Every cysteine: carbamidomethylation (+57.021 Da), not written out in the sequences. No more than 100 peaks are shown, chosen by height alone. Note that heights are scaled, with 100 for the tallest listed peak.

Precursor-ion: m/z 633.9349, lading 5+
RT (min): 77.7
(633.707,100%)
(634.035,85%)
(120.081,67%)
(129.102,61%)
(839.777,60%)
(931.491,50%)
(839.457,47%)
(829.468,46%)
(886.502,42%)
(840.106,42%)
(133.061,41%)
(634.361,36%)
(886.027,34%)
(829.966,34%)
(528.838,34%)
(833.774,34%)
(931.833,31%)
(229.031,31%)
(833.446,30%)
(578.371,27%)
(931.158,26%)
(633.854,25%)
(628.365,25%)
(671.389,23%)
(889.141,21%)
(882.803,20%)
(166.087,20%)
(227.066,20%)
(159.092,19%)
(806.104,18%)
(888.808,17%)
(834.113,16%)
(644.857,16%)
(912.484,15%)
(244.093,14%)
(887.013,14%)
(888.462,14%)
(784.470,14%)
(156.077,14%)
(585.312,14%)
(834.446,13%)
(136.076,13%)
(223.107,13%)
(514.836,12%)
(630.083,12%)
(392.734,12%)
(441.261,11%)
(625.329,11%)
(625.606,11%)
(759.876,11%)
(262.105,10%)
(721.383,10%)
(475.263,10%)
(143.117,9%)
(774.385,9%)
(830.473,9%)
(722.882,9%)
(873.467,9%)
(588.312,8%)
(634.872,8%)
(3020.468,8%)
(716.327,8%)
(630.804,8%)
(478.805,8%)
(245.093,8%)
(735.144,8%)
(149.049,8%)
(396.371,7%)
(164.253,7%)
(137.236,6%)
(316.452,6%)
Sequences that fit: {"KSRIADLPPANPDHIGGYRLATATFAGIEN": 0.90}
Calculated mass: 3164.6367 Da
Precursor error: +0.4 ppm
Bond coverage: 8 of 29
Source protein: Electrogenic aspartate/glutamate antiporter SLC25A12, mitochondrial (SLC25A12, O75746)
Protein positions: 622-651
Protein's organism: Homo sapiens
Precursor neutral mass: 3164.638 Da
What each peak is: 120.081 (Imm-F); 133.061 (y1); 136.076 (Imm-Y); 244.093 (y2-H2O); 262.105 (y2); 392.734 (b7++); 441.261 (b8++); 671.389 (b6); 784.470 (b7); 833.446 (b16-NH3++); 839.457 (b24+++); 888.462 (b25+++); 931.158 (b27+++); 931.491 (b27+++ M+1); 931.833 (b27+++ M+2); 3020.468 (y29-NH3)

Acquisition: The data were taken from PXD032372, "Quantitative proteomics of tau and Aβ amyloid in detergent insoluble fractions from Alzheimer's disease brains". The sample analysed here came from Homo sapiens. Sample conditions: material: frontal cortex; clinical group: Alzheimer's disease. The digest was prepared with Lys-N. Acquisition details: instrument Orbitrap Eclipse, fragmentation HCD.